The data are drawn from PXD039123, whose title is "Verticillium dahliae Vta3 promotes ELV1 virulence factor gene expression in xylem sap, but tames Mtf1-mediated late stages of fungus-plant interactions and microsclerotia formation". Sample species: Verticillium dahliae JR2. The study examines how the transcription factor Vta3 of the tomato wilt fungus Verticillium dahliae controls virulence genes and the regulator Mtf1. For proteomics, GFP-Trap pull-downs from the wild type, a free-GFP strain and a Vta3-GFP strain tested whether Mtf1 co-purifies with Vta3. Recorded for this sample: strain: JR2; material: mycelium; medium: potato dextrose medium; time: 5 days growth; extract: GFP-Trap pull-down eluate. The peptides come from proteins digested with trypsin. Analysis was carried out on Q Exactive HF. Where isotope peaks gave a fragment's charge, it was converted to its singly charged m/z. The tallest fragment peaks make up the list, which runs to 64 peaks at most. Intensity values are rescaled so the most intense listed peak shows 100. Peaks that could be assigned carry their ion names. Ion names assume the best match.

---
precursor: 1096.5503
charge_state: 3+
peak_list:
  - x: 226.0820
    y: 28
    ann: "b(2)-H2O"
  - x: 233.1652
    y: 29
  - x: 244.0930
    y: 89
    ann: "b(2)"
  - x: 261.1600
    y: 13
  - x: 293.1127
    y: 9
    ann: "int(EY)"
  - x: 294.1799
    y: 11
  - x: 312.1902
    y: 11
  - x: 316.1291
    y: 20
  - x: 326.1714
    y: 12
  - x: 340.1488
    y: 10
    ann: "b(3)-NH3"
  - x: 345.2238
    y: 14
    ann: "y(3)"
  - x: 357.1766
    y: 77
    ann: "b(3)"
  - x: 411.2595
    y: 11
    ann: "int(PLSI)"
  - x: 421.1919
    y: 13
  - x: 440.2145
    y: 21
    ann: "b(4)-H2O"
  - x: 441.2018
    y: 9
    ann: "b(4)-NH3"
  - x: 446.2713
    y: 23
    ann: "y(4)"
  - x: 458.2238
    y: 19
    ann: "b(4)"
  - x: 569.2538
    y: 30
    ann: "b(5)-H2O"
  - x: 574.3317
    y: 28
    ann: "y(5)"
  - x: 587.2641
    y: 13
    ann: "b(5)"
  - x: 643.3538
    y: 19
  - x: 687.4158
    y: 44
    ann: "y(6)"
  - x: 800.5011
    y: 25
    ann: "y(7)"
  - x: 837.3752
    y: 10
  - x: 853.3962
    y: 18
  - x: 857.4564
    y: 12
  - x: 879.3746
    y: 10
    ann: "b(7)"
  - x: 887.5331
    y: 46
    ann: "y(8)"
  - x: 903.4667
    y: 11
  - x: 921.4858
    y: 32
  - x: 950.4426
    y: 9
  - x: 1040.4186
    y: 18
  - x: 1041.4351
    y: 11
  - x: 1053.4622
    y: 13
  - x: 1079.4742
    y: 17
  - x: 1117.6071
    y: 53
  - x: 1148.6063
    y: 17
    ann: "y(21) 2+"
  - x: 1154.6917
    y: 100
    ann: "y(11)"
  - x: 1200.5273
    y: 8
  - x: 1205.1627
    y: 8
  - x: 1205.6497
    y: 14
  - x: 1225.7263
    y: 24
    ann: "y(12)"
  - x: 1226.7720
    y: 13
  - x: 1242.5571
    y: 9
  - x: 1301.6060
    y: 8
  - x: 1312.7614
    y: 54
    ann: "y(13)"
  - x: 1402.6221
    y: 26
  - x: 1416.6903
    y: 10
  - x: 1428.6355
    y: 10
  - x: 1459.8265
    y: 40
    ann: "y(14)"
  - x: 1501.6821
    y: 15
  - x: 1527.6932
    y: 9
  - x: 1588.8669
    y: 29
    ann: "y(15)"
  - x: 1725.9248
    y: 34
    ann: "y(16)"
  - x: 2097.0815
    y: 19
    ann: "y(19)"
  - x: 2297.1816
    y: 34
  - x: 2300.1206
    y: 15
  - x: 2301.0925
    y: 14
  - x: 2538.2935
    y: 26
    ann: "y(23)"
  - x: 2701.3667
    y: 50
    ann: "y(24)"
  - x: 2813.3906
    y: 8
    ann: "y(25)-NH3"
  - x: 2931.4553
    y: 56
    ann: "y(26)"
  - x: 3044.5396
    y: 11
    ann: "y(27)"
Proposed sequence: NELTEYEIAQLEEHEFSAGPLSILQTAVR (prob. 0.99)
Modified residues: none
Elemental formula: C145H227N37O50
Calculated monoisotopic mass: 3286.6358 Da
Mass error: -2.0 ppm
Matched intensity: 65%
Bond coverage: 20 of 28
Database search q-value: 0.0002
From protein: Small nuclear ribonucleoprotein Sm D2 (BJF96_g6179, A0A2J8C0Q3)
Species: Verticillium dahliae
Measured neutral mass: 3286.629 Da